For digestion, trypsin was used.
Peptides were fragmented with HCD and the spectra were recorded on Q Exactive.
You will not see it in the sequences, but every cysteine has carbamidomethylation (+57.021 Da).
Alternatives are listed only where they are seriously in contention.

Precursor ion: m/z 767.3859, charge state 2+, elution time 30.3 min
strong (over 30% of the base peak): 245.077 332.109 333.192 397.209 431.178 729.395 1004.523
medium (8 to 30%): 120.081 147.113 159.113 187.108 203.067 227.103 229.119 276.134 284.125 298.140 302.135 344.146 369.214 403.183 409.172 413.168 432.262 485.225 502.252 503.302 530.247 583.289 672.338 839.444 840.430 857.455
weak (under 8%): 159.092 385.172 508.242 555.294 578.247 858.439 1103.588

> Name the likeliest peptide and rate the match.
VSDEVFQPEAVWK
ID confidence: very strong, 99%

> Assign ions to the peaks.
147.113 y1, 333.192 y2, 432.262 y3, 503.302 y4, 729.395 y6, 857.455 y7, 1004.523 y8, 1103.588 y9, 187.108 b2, 302.135 b3, 431.178 b4, 530.247 b5, 839.444 y7-H2O, 840.430 y7-NH3, 284.125 b3-H2O, 413.168 b4-H2O, 159.113 a2, 403.183 a4, 502.252 a5, 203.067 internal SD, 227.103 internal PE, 229.119 internal EV, 245.077 internal DE, 276.134 internal FQ, 298.140 internal PEA, 332.109 internal SDE, 344.146 internal DEV, 397.209 internal PEAV, 583.289 internal PEAVW, 120.081 Imm-F, 159.092 Imm-W

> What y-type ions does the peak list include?
y1, y2, y3, y4, y6, y7, y8 and y9.